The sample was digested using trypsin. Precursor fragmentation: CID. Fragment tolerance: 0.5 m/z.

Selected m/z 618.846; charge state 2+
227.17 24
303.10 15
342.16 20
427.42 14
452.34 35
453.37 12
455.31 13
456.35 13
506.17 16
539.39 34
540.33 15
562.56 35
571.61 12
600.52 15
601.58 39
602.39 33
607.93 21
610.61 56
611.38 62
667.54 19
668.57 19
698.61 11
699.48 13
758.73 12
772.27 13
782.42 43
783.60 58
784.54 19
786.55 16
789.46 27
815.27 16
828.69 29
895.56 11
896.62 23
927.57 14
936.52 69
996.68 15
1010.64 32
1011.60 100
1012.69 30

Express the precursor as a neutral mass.
The value is 1235.677 Da, the product of (m/z − 1.00728) and 2.

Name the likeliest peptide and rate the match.
IIDIDQSPIGR[+10.0083]
Probability correct: 99%

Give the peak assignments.
227.17: b2
342.16: b3
427.42: a4
452.34: y4
453.37: y4 isotope
455.31: b4
539.39: y5
540.33: y5 isotope
562.56: y10^2
667.54: y6
698.61: b6
782.42: y7
895.56: y8
1010.64: y9

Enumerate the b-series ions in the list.
b2, b3, b4 and b6.

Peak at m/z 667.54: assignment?
The peak at m/z 667.54 comes from y6, that is, the last 6 residues (QSPIGR), charge 1+.

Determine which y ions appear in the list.
y4, y5, y6, y7, y8, y9 and y10.

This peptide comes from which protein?
UvrABC system protein A (uvrA, P63382), residues 683 to 693.